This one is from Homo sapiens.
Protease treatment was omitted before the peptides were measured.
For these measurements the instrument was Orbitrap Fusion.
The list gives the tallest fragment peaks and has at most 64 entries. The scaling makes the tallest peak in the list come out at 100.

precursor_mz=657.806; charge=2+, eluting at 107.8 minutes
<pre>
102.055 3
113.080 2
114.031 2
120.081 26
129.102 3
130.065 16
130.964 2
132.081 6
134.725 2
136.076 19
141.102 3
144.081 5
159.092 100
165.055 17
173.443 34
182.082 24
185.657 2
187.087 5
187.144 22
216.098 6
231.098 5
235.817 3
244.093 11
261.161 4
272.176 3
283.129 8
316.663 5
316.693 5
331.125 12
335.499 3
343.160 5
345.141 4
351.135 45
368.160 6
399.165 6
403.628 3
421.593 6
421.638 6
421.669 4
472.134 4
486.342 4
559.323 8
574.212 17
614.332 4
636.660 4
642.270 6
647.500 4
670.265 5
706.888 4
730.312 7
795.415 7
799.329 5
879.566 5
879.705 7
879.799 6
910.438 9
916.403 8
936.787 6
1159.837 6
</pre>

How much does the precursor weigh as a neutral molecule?
The calculation (m/z − 1.00728) × 2 returns 1313.597 Da.

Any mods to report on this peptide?
No, nothing to report.

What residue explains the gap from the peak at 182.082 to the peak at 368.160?
They sit 186.078 apart, and that matches tryptophan (W) (residue mass 186.079).

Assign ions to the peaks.
182.082 y1 +Y, 368.160 y2 +W, 244.093 b2 +NE, 345.141 b3 +T, 574.212 b5 +ND, 670.265 b6-NH3, 216.098 a2, 331.125 internal-TND, 343.160 internal-NDI, 102.055 immonium E, 120.081 immonium F, 136.076 immonium Y, 159.092 immonium W

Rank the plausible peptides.
NETNDIFLWY (confidence 99%)

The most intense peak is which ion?
The signal at m/z 159.092 is annotated immonium W: the immonium ion of tryptophan.